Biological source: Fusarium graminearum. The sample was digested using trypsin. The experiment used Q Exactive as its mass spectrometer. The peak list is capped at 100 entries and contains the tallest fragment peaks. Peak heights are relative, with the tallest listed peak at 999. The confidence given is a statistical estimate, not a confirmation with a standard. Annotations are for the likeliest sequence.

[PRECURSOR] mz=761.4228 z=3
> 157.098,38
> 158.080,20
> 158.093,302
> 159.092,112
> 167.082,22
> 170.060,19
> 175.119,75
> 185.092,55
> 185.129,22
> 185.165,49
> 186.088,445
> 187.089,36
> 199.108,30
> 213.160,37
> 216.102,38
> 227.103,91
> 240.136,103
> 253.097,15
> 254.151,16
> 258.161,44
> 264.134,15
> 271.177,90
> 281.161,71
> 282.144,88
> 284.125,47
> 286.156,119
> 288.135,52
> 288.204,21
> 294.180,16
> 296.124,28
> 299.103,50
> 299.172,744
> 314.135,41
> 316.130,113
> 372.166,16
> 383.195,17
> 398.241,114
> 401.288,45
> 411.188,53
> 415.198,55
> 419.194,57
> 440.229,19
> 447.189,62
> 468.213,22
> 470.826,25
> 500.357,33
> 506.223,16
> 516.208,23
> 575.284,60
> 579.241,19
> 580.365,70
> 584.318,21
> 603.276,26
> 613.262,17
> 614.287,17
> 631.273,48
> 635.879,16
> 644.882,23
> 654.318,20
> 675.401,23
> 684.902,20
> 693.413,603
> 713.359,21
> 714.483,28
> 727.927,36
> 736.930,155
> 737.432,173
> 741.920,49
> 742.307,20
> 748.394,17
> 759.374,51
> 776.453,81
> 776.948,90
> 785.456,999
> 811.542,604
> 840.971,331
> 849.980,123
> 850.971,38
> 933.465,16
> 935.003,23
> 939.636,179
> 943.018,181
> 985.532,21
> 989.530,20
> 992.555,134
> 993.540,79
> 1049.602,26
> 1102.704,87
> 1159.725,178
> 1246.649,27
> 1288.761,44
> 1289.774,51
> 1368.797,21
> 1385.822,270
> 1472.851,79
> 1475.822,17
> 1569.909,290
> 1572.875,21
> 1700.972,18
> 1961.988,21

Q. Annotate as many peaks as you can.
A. y1 175.119 | y2 288.204 | y3 401.288 | y4 500.357 | y6 714.483 | y7 811.542 | y8 939.636 | y9 1102.704 | y10 1159.725 | y10++ 580.365 | y11 1288.761 | y11++ 644.882 | y12 1385.822 | y12++ 693.413 | y13 1472.851 | y13++ 736.930 | y14 1569.909 | y14++ 785.456 | y15++ 849.980 | y16++ 943.018 | y17++ 992.555 | b2 186.088 | b3 299.172 | b4 398.241 | b5 584.318 | b6 713.359 | y11-H2O++ 635.879 | y12-NH3 1368.797 | y12-NH3++ 684.902 | y13-H2O++ 727.927 | y14-H2O++ 776.453 | y14-NH3++ 776.948 | y15-H2O++ 840.971 | b3-H2O 281.161 | b3-NH3 282.144 | b18-NH3++ 989.530 | a2 158.093 | a3 271.177 | internal PS-CO 157.098 | internal PS-H2O 167.082 | internal PS 185.092 | internal AI 185.129 | internal IV-CO 185.165 | internal PT 199.108 | internal IV 213.160 | internal EP 227.103 | internal VW-CO 258.161 | internal PEG 284.125 | internal VW 286.156 | internal WE-CO 288.135 | internal EPS-H2O 296.124 | internal EPS 314.135 | internal WE 316.130 | internal EPSP 411.188 | internal VWE 415.198 | internal PEGY 447.189 | internal PSPEG 468.213 | internal PEGYK 575.284 | internal PSPEGY 631.273 | W immonium 159.092 | y13++ 13C 737.432 | y11 13C 1289.774

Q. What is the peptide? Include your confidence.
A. NAIVWEPSPEGYKPTLVLLR
Posterior probability: 0.99

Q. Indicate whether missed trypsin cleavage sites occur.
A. Missed sites: 0.